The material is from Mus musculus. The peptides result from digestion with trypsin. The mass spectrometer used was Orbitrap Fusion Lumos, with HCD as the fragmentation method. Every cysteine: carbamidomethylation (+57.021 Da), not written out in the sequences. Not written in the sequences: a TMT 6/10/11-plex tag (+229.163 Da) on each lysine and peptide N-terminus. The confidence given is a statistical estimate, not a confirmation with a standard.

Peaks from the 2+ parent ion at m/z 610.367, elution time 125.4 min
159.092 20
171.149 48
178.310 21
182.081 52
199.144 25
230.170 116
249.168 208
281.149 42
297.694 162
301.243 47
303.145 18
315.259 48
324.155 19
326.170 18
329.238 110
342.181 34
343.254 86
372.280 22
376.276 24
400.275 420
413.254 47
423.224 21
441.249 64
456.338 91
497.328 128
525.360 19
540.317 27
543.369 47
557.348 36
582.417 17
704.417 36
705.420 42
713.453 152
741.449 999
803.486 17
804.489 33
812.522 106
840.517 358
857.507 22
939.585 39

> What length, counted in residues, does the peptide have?
Number of residues: 9.

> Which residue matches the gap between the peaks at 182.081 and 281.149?
The residue mass of valine (V) is 99.068, which matches the gap of 99.068.

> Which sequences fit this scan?
1. VAPPFVVVY [99%]

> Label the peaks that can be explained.
mz,ion
182.081,y1
281.149,y2
329.238,b1
400.275,b2
497.328,b3
741.449,b5
840.517,b6
939.585,b7
301.243,a1
372.280,a2
713.453,a5
812.522,a6
171.149,VV-CO internal
199.144,VV internal
342.181,PPF internal
441.249,PPFV internal
540.317,PPFVV internal
230.170,cleaved tag

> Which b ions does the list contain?
b1, b2, b3, b5, b6 and b7.

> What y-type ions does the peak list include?
y1 and y2.

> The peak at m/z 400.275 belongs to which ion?
The peak at m/z 400.275 is assigned to b2, which represents the first 2 residues (VA), charge 1+.